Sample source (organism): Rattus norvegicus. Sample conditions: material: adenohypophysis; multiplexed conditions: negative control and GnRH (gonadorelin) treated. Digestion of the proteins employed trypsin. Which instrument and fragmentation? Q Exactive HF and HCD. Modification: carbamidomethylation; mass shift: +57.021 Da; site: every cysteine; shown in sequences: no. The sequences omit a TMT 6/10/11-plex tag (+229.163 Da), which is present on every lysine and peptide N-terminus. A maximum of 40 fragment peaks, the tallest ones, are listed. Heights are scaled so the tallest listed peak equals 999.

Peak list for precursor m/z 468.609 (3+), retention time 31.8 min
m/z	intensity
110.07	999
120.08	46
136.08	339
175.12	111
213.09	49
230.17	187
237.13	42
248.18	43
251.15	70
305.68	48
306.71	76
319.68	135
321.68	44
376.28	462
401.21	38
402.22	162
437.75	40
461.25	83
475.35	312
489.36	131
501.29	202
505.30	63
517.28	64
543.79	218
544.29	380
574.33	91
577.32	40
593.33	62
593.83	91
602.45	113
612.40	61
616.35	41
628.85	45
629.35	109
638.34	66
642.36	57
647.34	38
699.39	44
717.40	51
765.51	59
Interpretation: GETVTILAQSR
Conf.: 0.90
Calculated mass: 1402.7983 Da
Matched intensity: 13%
Observed mass: 1402.805 Da
Order not shown by the fragments: G1-T3, A8-S10
Matched peaks: y1 = 175.12 | whole tag = 230.17 | y4 = 461.25 | b3 = 517.28 | y5 = 574.33 | b4 = 616.35 | b5-18 = 699.39 | b5 = 717.40